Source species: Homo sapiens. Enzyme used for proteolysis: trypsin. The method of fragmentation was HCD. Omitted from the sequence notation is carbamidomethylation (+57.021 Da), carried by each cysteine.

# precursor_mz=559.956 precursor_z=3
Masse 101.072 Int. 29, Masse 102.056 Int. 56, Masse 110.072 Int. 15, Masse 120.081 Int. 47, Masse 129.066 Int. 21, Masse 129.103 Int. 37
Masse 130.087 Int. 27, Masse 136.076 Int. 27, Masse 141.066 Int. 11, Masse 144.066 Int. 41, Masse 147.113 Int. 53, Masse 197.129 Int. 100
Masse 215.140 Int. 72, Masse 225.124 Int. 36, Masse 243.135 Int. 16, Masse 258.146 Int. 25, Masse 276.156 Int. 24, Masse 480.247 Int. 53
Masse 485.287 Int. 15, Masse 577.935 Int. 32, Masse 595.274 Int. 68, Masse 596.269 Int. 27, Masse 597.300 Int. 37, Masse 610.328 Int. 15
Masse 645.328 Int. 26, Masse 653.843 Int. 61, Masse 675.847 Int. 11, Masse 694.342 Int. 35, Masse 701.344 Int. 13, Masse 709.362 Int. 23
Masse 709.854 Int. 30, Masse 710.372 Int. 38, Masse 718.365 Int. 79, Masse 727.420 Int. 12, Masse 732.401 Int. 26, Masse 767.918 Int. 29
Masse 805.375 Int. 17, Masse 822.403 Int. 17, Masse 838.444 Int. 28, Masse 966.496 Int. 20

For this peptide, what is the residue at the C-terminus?
It is lysine (K).

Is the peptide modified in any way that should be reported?
No reportable modification.

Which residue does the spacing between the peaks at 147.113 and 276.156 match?
Difference 129.043, in line with glutamate (E) (residue mass 129.043).

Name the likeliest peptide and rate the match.
* ELESRLQQVDGFEK [99%]

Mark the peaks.
101.072 imm(Q), 102.056 a1, 120.081 imm(F), 129.103 y1-H2O, 130.087 y1-NH3, 147.113 y1, 215.140 a2, 225.124 b2-H2O, 243.135 b2, 258.146 y2-H2O, 276.156 y2, 480.247 y4, 485.287 int(SRLQ), 595.274 y5, 597.300 b5-H2O, 610.328 y10++, 645.328 y11-NH3++, 653.843 y11++, 694.342 y6, 709.362 y12-H2O++, 709.854 y12-NH3++, 718.365 y12++, 805.375 y7-NH3, 822.403 y7, 838.444 b7-H2O, 966.496 b8-H2O

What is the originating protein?
rRNA N(6)-adenosine-methyltransferase METTL5 (METTL5, Q9NRN9), residues 8 to 21.